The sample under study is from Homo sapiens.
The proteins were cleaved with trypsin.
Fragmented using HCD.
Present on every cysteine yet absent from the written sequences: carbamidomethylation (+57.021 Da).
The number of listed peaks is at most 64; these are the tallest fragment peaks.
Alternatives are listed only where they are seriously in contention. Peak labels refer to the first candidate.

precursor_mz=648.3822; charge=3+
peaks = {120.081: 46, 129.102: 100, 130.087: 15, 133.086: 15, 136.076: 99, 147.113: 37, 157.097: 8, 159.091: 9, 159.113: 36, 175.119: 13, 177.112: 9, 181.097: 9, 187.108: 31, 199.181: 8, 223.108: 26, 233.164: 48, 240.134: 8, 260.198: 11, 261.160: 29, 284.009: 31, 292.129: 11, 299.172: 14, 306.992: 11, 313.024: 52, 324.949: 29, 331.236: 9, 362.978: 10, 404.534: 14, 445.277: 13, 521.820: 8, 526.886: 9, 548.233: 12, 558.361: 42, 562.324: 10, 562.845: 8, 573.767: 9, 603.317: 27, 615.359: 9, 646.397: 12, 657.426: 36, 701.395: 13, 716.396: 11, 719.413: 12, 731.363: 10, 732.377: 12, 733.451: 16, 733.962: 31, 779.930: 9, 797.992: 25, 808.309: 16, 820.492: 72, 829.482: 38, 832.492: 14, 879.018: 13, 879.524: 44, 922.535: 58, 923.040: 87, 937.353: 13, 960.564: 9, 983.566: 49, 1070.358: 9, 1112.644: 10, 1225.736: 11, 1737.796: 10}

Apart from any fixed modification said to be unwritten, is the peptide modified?
Nope.

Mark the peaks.
147.11 y1 | 260.20 y2 | 331.24 y3 | 445.28 y4 | 558.36 y5 | 657.43 y6 | 820.49 y7 | 983.57 y8 | 733.45 y12^2+ | 879.02 y14^2+ | 922.54 y15^2+ | 615.36 y15^3+ | 187.11 b2 | 719.41 b6 | 832.49 b7 | 562.32 b9^2+ | 129.10 y1-H2O | 130.09 y1-NH3 | 701.40 b6-H2O | 159.11 a2 | 299.17 LNA internal | 136.08 imm(Y) | 923.04 y15^2+ M+1

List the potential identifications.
{"VSYQKLLKYYVLNALK": 0.99}